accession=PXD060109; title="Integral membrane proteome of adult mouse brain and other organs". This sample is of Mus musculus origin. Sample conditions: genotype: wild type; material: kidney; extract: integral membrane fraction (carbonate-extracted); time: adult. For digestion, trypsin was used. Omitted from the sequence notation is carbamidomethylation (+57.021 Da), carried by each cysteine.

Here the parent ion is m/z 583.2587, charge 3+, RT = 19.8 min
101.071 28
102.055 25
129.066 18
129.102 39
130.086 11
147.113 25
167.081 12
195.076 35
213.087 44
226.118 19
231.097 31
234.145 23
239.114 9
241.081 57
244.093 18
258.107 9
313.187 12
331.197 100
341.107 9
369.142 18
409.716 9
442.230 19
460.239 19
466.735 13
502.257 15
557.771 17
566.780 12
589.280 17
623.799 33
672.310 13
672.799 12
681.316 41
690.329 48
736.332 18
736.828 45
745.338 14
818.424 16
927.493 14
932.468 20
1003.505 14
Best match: EEQDNEANKTEEPSK (prob. 0.99)
Modifications: none | Bonds covered: 13 of 14 | Protein: Broad substrate specificity ATP-binding cassette transporter ABCG2 (Abcg2, Q7TMS5) | Observed mass: 1746.754 Da | Residues the ladder does not order: none
Ion assignments: y1 = 147.113 | y2 = 234.145 | y3 = 331.197 | y4 = 460.239 | y5 = 589.280 | y6 = 690.329 | y7 = 818.424 | y7(2+) = 409.716 | y8 = 932.468 | y8(2+) = 466.735 | y9 = 1003.505 | y9(2+) = 502.257 | y10(2+) = 566.780 | y11(2+) = 623.799 | y12(2+) = 681.316 | y13(2+) = 745.338 | y1-H2O = 129.102 | y1-NH3 = 130.086 | y3-H2O = 313.187 | y4-H2O = 442.230 | y10-H2O(2+) = 557.771 | y12-NH3(2+) = 672.799 | y13-H2O(2+) = 736.332 | y13-NH3(2+) = 736.828 | b2-H2O = 241.081 | b3-H2O = 369.142 | a1 = 102.055 | a2 = 231.097 | int. QD = 244.093 | int. EQ = 258.107 | imm Q = 101.071